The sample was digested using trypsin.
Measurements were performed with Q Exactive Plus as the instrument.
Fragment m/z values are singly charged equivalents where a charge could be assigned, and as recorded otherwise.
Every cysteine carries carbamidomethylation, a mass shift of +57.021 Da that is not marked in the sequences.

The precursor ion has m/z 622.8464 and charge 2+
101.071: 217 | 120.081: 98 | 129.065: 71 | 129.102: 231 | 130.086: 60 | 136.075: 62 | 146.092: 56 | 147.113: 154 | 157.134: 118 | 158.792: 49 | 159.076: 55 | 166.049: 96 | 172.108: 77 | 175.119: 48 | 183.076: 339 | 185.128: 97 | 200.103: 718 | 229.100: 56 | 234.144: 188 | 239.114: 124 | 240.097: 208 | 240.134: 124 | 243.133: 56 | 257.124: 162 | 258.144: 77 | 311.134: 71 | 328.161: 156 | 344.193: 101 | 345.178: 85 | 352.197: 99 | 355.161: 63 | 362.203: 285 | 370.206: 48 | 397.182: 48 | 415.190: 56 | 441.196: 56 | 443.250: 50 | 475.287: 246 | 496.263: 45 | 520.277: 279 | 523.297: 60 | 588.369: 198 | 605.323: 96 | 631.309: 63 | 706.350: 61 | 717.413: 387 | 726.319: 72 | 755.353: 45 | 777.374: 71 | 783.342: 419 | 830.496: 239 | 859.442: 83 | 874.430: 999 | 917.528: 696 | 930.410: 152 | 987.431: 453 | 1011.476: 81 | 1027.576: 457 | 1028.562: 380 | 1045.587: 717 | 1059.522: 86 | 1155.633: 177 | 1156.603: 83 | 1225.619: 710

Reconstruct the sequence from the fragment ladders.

Precursor: m/z 622.8464; charge: 2+; neutral mass: 1243.678 Da.

Starting from water plus a proton (19.018), the y series reads from the C-terminus:
y1 147.113: +128.095 = K
y2 234.144: +87.031 = S
y3 362.203: +128.059 = Q
y4 475.287: +113.084 = L/I
y5 588.369: +113.082 = L/I
y6 717.413: +129.044 = E
y7 830.496: +113.083 = L/I
y8 917.528: +87.032 = S
y9 1045.587: +128.059 = Q
What is left from the last y ion to MH+: 199.10 = possibly A + Q (order not shown)

b-ion ladder, read starting at the N-terminus, from a single proton (1.007):
b2 200.103: +199.096 = possibly A + Q (order not shown)
b3 328.161: +128.058 = Q
b4 415.190: +87.029 = S

These singly charged ions give only part of the sequence: {199.096}QSLELLQSK. L stands for leucine or isoleucine, which have the same mass.

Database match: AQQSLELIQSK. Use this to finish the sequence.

The gap of 199.096 is AQ, calculated 199.096.
Total: 1243.677 Da calculated, 1243.678 Da from the precursor.

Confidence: 0.99
Peaks accounted for:
mz,ion
101.071,imm Q
129.102,y1-H2O
130.086,y1-NH3
147.113,y1
172.108,a2
183.076,b2-NH3
200.103,b2
234.144,y2
243.133,int. LE
257.124,int. QQ
311.134,b3-NH3
328.161,b3
344.193,y3-H2O
345.178,y3-NH3
362.203,y3
397.182,b4-H2O
415.190,b4
443.250,int. SLEL
475.287,y4
523.297,y9 2+
588.369,y5
717.413,y6
830.496,y7
917.528,y8
1027.576,y9-H2O
1028.562,y9-NH3
1045.587,y9
1155.633,y10-H2O